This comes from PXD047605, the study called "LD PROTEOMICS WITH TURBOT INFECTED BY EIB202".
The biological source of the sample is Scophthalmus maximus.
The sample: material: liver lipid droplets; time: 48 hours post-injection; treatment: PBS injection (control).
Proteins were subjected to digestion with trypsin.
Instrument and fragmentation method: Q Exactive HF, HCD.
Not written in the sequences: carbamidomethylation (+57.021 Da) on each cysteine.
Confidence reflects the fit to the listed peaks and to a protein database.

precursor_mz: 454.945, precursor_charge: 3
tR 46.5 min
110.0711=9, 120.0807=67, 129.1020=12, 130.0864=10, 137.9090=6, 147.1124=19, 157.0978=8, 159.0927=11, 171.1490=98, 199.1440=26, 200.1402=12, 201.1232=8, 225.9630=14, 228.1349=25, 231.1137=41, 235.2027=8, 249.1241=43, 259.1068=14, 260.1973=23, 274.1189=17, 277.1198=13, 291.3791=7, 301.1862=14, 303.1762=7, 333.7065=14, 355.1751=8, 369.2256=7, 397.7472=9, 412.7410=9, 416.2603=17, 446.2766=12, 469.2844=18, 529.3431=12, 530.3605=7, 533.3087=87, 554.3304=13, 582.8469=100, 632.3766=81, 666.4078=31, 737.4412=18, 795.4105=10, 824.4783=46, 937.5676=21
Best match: VVGGLLSAHLLAGR
Probability correct: 0.99
Next best: n/a
Molecular formula: C61H107N19O16 | Share of listed intensity explained: 56% | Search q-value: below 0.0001 | Precursor neutral mass: 1361.813 Da
Labelled peaks: 110.0711 (Imm-H), 129.1020 (int. VG-CO), 157.0978 (int. VG), 171.1490 (a2), 199.1440 (b2), 201.1232 (int. LS), 228.1349 (int. GGL), 303.1762 (y3), 333.7065 (y6(2+)), 369.2256 (y7(2+)), 412.7410 (y8(2+)), 416.2603 (y4), 469.2844 (y9(2+)), 529.3431 (y5), 554.3304 (y11(2+)), 582.8469 (y12(2+)), 632.3766 (y13(2+)), 666.4078 (y6), 737.4412 (y7), 824.4783 (y8), 937.5676 (y9)